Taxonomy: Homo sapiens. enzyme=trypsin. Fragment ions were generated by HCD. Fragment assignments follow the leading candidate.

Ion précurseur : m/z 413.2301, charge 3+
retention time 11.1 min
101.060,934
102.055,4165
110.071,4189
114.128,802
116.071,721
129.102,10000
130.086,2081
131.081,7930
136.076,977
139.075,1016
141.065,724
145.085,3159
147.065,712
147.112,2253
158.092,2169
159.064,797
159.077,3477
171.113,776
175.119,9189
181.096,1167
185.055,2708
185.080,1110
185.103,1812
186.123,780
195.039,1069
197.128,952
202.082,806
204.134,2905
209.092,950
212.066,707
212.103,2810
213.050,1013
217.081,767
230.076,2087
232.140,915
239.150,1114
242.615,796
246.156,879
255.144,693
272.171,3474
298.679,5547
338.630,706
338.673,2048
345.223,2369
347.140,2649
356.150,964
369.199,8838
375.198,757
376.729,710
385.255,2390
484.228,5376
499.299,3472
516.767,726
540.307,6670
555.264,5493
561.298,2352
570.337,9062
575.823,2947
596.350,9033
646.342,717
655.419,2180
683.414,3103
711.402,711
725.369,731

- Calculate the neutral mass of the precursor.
  (m/z − 1.00728) × 3 = 1236.668 Da.

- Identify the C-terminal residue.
  Arginine, R.

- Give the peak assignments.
  175.119 [y1 +R], 369.199 [y3 +GH], 185.103 [y3^2+], 484.228 [y4 +D], 242.615 [y4^2+], 555.264 [y5 +A], 725.369 [y7 +GI], 540.307 [y10^2+ +VRV], 575.823 [y11^2+ +A], 159.077 [b2 +SA], 570.337 [b6], 683.414 [b7 +I], 158.092 [y1-NH3], 141.065 [b2-H2O], 131.081 [a2], 171.113 [int(AV)], 110.071 [imm H]

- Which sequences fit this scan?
  SAVRVGIADGHR
Posterior probability: 99%

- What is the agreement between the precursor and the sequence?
  The m/z calculates to 413.2302, so the error is -0.2 ppm.

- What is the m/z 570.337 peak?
  Assignment for m/z 570.337: b6, i.e. the first 6 residues (SAVRVG), charge 1+.

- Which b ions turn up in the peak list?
  b2, b6 and b7.